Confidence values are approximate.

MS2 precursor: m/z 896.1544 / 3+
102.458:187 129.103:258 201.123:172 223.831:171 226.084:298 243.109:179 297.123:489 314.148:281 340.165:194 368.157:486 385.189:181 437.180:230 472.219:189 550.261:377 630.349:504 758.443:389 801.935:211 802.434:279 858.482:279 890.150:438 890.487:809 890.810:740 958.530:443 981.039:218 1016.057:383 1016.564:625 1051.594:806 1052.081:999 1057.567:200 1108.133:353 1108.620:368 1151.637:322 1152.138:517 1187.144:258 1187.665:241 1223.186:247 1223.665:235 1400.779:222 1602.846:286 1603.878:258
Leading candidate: QNAASIAAMILTTETLVAEKPEKEK (confidence 0.98)
Modifications: none
Molecular formula: C116H200N30O40S
Mass error: +5.8 ppm
Share of listed intensity explained: 67%
Cleavages seen: 12 of 24
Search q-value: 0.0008
Order not fixed by the main ion series: Q1-N2, A8-I10, E14-V17, A18-E19, P21-K25
Fragment matches:
102.458 187 none
129.103 258 y1-H2O
201.123 172 internal SI
223.831 171 none
226.084 298 b2-NH3
243.109 179 b2
297.123 489 b3-NH3
314.148 281 b3
340.165 194 none
368.157 486 b4-NH3
385.189 181 b4
437.180 230 none
472.219 189 b5
550.261 377 none
630.349 504 y5
758.443 389 y6
801.935 211 y14++
802.434 279 y14++ M+1
858.482 279 y15++
890.150 438 prec-H2O+++
890.487 809 prec-NH3+++
890.810 740 none
958.530 443 y8
981.039 218 none
1016.057 383 y18++
1016.564 625 y18++ M+1
1051.594 806 y19++
1052.081 999 none
1057.567 200 none
1108.133 353 y20++
1108.620 368 none
1151.637 322 y21++
1152.138 517 y21++ M+1
1187.144 258 y22++
1187.665 241 none
1223.186 247 none
1223.665 235 none
1400.779 222 y12
1602.846 286 y14
1603.878 258 none

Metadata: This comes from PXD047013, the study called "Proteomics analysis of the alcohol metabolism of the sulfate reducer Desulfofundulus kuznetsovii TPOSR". In terms of species, the sample is from Desulfofundulus sp. TPOSR. Sample conditions: strain: TPOSR (DSM 110707); genome: GCF_011393055.1; material: cells; treatment: lactate (20 mM) as electron donor; time: mid-exponential phase. Digested with trypsin. The fragmentation method was HCD, and the measurements were made on Orbitrap Exploris 480.